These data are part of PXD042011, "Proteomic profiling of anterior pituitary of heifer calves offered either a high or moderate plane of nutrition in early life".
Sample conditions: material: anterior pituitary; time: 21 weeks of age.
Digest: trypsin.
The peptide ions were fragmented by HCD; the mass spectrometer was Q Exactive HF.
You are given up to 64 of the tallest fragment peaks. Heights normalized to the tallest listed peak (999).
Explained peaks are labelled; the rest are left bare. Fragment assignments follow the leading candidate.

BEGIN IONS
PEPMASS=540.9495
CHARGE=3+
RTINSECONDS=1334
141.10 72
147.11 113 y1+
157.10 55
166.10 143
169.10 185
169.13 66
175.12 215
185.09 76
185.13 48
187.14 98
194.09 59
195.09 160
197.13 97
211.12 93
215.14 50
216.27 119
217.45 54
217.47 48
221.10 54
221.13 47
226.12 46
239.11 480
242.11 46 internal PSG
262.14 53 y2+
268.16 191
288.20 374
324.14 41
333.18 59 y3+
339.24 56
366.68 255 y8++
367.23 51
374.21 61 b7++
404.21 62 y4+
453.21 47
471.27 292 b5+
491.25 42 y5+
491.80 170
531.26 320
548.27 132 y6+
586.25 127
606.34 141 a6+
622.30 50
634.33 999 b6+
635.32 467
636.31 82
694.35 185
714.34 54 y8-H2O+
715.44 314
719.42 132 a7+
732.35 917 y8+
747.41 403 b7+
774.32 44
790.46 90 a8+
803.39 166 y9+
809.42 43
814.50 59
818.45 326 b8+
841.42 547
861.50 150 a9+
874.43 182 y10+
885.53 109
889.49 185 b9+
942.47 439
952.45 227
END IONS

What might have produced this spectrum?
RSGVAYIAAPSGSAADK
Assignment confidence: 99%
Next best: n/a

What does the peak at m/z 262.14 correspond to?
Ion: y2+. m/z: 262.14. Corresponds to the last 2 residues (DK), charge 1+.